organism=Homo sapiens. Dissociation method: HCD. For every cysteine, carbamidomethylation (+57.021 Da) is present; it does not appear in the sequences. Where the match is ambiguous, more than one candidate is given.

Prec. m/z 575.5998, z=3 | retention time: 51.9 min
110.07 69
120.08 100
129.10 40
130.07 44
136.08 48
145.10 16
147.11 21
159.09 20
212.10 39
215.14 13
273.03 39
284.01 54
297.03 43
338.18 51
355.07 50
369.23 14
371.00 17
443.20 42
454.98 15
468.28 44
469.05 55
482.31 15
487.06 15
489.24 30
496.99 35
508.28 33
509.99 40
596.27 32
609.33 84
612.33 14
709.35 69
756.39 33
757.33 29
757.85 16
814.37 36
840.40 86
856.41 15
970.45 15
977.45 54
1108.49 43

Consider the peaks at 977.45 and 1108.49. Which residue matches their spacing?
Subtraction gives 131.04, which matches the residue mass of methionine (M) (131.04).

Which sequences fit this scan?
PNYEIMHMIEEYR
Assignment confidence: 99%

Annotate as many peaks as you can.
* 840.40 = y6
* 709.35 = y5
* 110.07 = immonium H
* 977.45 = y7
* 338.18 = y2
* 136.08 = immonium Y
* 1108.49 = y8
* 443.20 = b7++
* 212.10 = b2
* 814.37 = y12++
* 596.27 = y4
* 489.24 = y7++
* 757.33 = y11++
Likely also present: KPELWSDNFTDFVK, 3+, precursor 575.96. Ions: y1 147.11, b4 468.28, y4 508.28, y5 609.33, y6 756.39